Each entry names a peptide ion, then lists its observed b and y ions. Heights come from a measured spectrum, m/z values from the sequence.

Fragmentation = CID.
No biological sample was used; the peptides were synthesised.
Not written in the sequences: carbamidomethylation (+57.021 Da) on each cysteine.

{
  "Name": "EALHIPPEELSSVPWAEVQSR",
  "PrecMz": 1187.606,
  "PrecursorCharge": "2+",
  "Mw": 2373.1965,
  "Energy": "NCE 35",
  "peak_mz": [451.230, 489.278, 564.314, 565.298, 618.321, 661.367, 689.358, 905.952, 943.470, 962.494, 972.490, 993.004, 1016.505, 1031.024, 1057.034, 1071.558, 1087.566, 1129.589, 1158.590, 1245.622, 1358.706, 1402.721, 1487.749, 1616.792, 1713.844, 1810.897, 1923.981],
  "int": [126, 23, 379, 103, 34, 11, 11, 207, 11, 69, 310, 23, 23, 23, 23, 34, 69, 46, 57, 46, 46, 80, 34, 23, 34, 999, 34],
  "ion": ["b4", "y4", "b5", "b10 2+", "y5", "b6", "y6", "y16 2+", "b17 2+", "y17 2+", "y8", "b18 2+", "b9", "y18 2+", "b19 2+", "y9", "y19 2+", "b10", "y10", "y11", "y12", "b13", "y13", "y14", "y15", "y16", "y17"]
}

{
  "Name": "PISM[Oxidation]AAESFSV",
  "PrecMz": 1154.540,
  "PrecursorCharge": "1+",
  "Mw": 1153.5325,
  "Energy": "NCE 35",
  "peak_mz": [445.212, 516.249, 568.261, 587.286, 639.298, 710.336, 716.328, 803.360, 857.371, 944.403, 950.429, 1037.461, 1057.487],
  "int": [110, 200, 40, 280, 60, 10, 919, 999, 100, 190, 849, 879, 110],
  "ion": ["b4", "b5", "y5", "b6", "y6", "y7", "b7", "b8", "y8", "y9", "b9", "b10", "y10"]
}

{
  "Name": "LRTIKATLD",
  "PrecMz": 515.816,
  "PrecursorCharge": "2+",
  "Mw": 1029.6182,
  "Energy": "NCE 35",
  "peak_mz": [242.666, 247.129, 270.192, 306.713, 330.700, 342.232, 348.177, 371.240, 381.224, 392.756, 419.214, 449.298, 459.274, 484.324, 547.309, 612.419, 660.393, 683.456, 761.440, 784.504, 897.588, 917.541],
  "int": [37, 210, 111, 37, 37, 123, 123, 74, 86, 259, 123, 999, 148, 752, 99, 567, 111, 432, 111, 271, 99, 25],
  "ion": ["b4 2+", "y2", "b2", "b5 2+", "y6 2+", "b6 2+", "y3", "b3", "y7 2+", "b7 2+", "y4", "b8 2+", "y8 2+", "b4", "y5", "b5", "y6", "b6", "y7", "b7", "b8", "y8"]
}